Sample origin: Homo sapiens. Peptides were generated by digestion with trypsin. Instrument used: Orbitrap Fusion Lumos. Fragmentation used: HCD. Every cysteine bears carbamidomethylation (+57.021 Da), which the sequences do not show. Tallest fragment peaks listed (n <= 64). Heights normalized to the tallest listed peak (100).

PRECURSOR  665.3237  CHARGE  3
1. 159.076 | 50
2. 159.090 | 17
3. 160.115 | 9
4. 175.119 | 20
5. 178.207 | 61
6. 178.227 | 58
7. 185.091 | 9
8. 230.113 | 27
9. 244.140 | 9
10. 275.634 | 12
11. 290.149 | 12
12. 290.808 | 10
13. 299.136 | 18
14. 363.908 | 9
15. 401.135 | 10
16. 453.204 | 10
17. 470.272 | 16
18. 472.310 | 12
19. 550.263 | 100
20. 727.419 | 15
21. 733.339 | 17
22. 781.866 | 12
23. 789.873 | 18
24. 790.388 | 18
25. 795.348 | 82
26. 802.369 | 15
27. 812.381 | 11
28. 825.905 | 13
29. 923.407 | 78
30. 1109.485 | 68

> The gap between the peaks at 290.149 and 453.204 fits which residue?
The distance between the peaks is 163.055, which fits the residue mass of tyrosine (Y), 163.063.

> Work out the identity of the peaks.
175.12 is y1 | 290.15 is y2 | 453.20 is y3 | 550.26 is y4 | 275.63 is y4^2 | 795.35 is y6 | 923.41 is y7 | 1109.49 is y8 | 733.34 is y10^2 | 789.87 is y11^2 | 159.08 is b2 | 230.11 is b3 | 299.14 is b4-H2O | 470.27 is internal LNK[+114.0429] | 159.09 is Imm-W

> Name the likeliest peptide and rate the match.
TGASVLNK[+114.0429]WQMNPYDR
Probability: 0.99

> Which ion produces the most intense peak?
You are looking at y4 at m/z 550.263, which corresponds to the last 4 residues (PYDR), charge 1+.

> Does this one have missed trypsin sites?
No site was missed.

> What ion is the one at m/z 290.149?
m/z 290.149 is y2: the last 2 residues (DR), charge 1+.